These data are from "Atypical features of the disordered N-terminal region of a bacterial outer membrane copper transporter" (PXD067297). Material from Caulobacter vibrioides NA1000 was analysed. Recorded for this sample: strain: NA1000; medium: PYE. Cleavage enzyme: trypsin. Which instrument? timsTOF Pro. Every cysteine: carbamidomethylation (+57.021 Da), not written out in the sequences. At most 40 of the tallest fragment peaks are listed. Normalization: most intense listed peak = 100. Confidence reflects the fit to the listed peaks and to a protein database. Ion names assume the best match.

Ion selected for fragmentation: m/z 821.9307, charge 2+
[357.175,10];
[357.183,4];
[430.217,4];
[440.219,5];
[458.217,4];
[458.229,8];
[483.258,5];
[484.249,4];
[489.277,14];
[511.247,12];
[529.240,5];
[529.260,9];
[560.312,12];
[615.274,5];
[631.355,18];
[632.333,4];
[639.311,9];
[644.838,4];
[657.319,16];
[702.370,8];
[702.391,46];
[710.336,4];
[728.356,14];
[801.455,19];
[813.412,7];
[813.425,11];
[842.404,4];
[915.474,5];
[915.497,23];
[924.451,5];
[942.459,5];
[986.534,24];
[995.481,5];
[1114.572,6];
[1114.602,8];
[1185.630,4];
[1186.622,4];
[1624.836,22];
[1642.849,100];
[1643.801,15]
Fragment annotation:
357.175 b4
458.229 b5
489.277 y5
511.247 b6-18
529.260 b6
560.312 y6
631.355 y7
639.311 b7-18
657.319 b7
702.391 y8
728.356 b8
801.455 y9
813.412 p-17^2
842.404 b9
915.497 y10
986.534 y11
995.481 b11-17
1114.602 y12
1185.630 y13
1642.849 p
Hits: {"AGLDTAQANVAAASAGVR": "99%"}
Modifications: none | Chemical formula: C67H115N23O25 | Calculated monoisotopic mass: 1641.8434 Da | Intensity explained: 74% | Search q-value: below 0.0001 | Order taken from the database: A1-D4, S14-R18